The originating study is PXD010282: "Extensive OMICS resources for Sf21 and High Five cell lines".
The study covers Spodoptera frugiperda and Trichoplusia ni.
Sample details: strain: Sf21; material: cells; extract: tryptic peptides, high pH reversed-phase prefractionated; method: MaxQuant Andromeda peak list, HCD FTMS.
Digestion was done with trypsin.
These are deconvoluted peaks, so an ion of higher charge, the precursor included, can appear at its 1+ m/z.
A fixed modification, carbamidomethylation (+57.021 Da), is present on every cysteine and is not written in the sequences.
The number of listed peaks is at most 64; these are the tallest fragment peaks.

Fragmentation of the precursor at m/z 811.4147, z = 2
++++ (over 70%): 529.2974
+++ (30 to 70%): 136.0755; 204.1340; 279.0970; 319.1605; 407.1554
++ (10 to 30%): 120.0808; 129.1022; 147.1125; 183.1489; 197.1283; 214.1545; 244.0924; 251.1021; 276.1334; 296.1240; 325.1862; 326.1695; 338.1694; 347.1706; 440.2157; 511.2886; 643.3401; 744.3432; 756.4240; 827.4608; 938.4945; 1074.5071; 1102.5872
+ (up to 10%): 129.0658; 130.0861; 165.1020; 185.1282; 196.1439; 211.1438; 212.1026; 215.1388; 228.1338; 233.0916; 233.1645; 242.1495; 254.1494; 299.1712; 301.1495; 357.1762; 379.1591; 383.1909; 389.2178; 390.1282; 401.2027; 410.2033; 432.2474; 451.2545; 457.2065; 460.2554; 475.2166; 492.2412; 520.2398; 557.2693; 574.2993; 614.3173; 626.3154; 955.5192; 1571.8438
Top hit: YDQIFQALNPIDGK
How sure: very strong
Lower-ranked matches: none
Mods: none
Formula: C74H112N18O23
Calculated mass: 1620.8148 Da
Mass error: +0.0 ppm
Explained intensity: 84%
Backbone bonds with an ion: 12 of 13
Order taken from the database: Y1-D2
Explained peaks: y1 147.1125 | y2 204.1340 | y3 319.1605 | y4 432.2474 | y5 529.2974 | y6 643.3401 | y7 756.4240 | y8 827.4608 | y9 955.5192 | y10 1102.5872 | b2 279.0970 | b3 407.1554 | b4 520.2398 | y1-H2O 129.1022 | y1-NH3 130.0861 | y3-H2O 301.1495 | y5-H2O 511.2886 | y6-NH3 626.3154 | y9-NH3 938.4945 | b3-NH3 390.1282 | a2 251.1021 | a3 379.1591 | a4 492.2412 | PI-CO internal 183.1489 | AL internal 185.1282 | PI internal 211.1438 | NP internal 212.1026 | QI-CO internal 214.1545 | LN internal 228.1338 | QI internal 242.1495 | DQ internal 244.0924 | FQ internal 276.1334 | ALN internal 299.1712 | LNP internal 325.1862 | PID internal 326.1695 | FQA internal 347.1706 | DQI internal 357.1762 | PIDG internal 383.1909 | QIF internal 389.2178 | NPID internal 440.2157 | IFQA internal 460.2554 | F immonium 120.0808 | Y immonium 136.0755